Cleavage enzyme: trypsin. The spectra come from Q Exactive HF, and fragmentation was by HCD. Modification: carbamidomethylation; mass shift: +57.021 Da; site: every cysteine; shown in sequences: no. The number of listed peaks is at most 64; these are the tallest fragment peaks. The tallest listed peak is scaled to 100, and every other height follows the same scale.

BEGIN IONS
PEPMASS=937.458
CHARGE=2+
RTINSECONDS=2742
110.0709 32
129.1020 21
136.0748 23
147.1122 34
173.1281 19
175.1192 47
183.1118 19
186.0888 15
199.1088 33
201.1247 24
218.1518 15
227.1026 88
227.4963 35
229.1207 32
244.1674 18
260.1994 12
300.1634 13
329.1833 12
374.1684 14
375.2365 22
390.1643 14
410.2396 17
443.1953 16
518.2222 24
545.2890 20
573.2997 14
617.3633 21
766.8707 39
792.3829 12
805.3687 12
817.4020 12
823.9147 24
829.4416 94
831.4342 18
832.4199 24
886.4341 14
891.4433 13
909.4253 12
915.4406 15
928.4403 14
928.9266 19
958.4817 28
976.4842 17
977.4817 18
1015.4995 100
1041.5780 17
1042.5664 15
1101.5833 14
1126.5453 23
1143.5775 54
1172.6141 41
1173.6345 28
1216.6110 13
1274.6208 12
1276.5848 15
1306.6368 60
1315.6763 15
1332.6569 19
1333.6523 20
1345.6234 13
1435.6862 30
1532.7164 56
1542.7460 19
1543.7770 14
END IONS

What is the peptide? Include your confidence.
{"IDLPEYQGEPDEISIR": "very strong"}

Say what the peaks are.
136.0748: imm. Y
175.1192: y1+
186.0888: internal QG
199.1088: internal PE-CO
201.1247: a2+
227.1026: internal PE
229.1207: b2+
375.2365: y3+
390.1643: internal PEY
518.2222: internal PEYQ
617.3633: y5+
766.8707: y13++
829.4416: y7+
928.4403: prec-H2O++
958.4817: y8+
1015.4995: y9+
1126.5453: y10-NH3+
1143.5775: y10+
1306.6368: y11+
1435.6862: y12+
1532.7164: y13+